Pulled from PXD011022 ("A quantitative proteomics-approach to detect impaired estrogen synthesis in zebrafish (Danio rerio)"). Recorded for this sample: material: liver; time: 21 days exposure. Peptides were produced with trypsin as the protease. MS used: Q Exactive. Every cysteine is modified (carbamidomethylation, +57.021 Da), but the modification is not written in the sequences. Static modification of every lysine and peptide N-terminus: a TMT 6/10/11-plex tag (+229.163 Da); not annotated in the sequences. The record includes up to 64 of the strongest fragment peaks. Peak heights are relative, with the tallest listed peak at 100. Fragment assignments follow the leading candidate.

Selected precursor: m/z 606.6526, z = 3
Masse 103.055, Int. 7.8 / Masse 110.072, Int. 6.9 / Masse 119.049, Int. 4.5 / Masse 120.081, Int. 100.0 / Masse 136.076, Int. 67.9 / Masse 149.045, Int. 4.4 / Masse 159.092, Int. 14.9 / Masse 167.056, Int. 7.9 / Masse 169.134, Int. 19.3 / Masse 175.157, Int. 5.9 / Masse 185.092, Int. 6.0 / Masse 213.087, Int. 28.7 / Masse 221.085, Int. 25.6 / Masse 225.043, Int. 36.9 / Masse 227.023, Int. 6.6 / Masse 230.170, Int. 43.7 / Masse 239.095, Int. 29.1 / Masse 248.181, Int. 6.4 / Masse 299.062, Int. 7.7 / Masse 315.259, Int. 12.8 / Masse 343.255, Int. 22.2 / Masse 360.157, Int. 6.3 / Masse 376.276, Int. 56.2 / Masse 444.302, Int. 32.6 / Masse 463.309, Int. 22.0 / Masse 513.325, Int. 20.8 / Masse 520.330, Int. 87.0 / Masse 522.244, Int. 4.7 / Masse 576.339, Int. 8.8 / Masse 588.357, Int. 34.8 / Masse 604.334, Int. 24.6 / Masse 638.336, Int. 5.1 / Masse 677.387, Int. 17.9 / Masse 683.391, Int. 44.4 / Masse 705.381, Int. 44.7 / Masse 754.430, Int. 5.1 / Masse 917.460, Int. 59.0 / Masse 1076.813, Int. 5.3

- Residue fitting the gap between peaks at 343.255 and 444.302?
  Peak-to-peak difference 101.047; matches threonine (T), residue mass 101.048.

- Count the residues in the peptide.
  12 residues in total.

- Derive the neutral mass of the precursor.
  With 1.00728 as the proton mass, (m/z − 1.00728) × 3 = 1816.936 Da.

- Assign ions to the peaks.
  376.276 [y1+], 463.309 [y2+], 520.330 [y3+], 683.391 [y4+], 754.430 [y5+], 343.255 [b1+], 444.302 [b2+], 604.334 [b3+], 705.381 [b4+], 917.460 [b6+], 315.259 [a1+], 576.339 [a3+], 677.387 [a4+], 185.092 [int. PD-CO], 213.087 [int. PD], 360.157 [int. PDF], 120.081 [imm F], 136.076 [imm Y], 230.170 [cleaved tag]

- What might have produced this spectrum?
  1) LTCTPDFAYGSK (prob. 99%)

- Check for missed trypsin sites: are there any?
  No missed sites.

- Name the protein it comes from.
  peptidylprolyl isomerase (fkbp1aa, Q6PBJ8), residues 75 to 86.

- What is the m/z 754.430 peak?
  Ion y5+ is the peak at m/z 754.430: the last 5 residues (AYGSK), charge 1+.